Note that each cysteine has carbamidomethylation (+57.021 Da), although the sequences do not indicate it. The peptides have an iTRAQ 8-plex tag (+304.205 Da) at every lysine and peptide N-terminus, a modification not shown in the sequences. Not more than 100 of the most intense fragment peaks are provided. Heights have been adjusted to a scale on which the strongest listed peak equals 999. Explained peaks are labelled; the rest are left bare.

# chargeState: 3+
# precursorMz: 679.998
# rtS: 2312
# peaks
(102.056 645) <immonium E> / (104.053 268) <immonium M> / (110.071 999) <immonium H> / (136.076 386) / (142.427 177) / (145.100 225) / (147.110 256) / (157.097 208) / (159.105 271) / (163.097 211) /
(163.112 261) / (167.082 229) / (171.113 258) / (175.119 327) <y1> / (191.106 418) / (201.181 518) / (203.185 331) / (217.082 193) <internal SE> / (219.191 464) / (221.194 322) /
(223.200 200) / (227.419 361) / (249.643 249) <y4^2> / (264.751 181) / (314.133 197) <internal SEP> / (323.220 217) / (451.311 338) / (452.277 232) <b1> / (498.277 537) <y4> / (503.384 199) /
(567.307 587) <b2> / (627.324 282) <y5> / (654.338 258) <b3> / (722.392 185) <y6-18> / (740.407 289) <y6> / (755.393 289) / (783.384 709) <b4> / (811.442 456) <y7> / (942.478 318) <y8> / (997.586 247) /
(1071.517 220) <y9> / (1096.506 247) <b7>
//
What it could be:
1) FDSEPSEMALEHSVR [99%]
PTMs: only the fixed ones; Chemical formula: C80[13C]7H136N23[15N]O30S; Monoisotopic mass: 2036.9780 Da; Explained intensity: 52%; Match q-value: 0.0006; Source protein: Protein SON (SON, A0A452FNB8); Residues: 156-170; Species: Capra hircus; Stretches of unproven order: P5-S6, H12-V14

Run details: The sample originates from Capra hircus. Sample conditions: strain: Anhui white goat; material: ovary; itraq mix: prepubertal and pubertal ovaries. Proteins were subjected to digestion with trypsin. MS/MS acquired on Q Exactive HF.